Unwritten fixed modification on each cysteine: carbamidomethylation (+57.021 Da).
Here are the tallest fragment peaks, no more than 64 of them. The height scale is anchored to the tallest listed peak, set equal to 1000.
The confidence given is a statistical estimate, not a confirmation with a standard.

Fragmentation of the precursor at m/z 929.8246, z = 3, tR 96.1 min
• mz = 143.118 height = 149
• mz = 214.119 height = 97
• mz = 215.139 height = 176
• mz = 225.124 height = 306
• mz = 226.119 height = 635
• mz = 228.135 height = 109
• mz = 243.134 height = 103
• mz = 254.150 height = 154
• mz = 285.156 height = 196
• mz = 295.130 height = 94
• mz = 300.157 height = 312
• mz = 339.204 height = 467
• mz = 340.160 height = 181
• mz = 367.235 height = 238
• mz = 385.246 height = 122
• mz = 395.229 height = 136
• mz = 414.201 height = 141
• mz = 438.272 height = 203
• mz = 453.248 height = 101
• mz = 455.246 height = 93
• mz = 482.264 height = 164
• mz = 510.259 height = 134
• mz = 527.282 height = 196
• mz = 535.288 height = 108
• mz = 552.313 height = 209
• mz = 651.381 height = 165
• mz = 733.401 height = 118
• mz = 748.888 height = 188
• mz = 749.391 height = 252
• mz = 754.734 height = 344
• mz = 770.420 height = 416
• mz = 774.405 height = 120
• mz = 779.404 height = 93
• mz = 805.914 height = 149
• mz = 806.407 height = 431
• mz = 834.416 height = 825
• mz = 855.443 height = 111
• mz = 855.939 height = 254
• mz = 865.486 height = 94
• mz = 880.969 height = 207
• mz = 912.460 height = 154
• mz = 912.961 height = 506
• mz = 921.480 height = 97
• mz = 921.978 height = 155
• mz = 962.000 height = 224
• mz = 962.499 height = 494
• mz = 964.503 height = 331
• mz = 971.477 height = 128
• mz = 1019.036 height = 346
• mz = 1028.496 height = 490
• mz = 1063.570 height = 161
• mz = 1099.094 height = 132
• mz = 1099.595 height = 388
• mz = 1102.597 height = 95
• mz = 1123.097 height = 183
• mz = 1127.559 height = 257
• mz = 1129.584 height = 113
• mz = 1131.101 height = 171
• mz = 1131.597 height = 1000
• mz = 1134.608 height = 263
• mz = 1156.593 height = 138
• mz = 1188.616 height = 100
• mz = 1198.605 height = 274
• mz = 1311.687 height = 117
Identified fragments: y(8) (834.416); y(9) (971.477); y(10) (1028.496); y(11) (1127.559); y(12) (1198.605); y(13) (1311.687); y(16)²⁺ (748.888); y(17)²⁺ (805.914); y(18)²⁺ (855.443); y(19)²⁺ (912.460); y(20)²⁺ (962.000); y(23)²⁺ (1131.101); b(2) (243.134); b(3) (300.157); b(5) (527.282); b(8) (865.486); y(8)-CH4SO (770.420); y(10)-CH4SO (964.503); y(11)-CH4SO (1063.570); y(12)-CH4SO (1134.608); y(23)-CH4SO²⁺ (1099.094); b(2)-H2O (225.124); b(4)-H2O (395.229); b(5)-NH3 (510.259); b(23)-NH3²⁺ (1102.597); a(2) (215.139); internal AVG (228.135); internal GLN (285.156); internal PQI (339.204); internal NPQ (340.160); internal PQIV (438.272); internal LNPQ (453.248); internal PQIVN (552.313); internal PQIVNV (651.381); y(16)²⁺ iso1 (749.391); y(20)²⁺ iso1 (962.499)
Proposed sequence: ELGLNPQIVNVNGGAIAVGHPLGM[Oxidation]SGTR
Confidence: very strong, 99%
PTMs: oxidation on M24; Theoretical neutral mass: 2786.4497 Da; Error: +0.8 ppm; Explained intensity: 56%; Bond coverage: 14 of 27; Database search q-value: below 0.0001; Source protein: Probable acetyl-CoA acetyltransferase (fadA4, P9WG69); Measured neutral mass: 2786.452 Da; Order not shown by the fragments: E1-L2, L4-N5, P6-I8, G13-A15, P21-R28

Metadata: Source organism: Mycobacterium tuberculosis H37Rv. Digested with trypsin. Measured on Orbitrap Eclipse.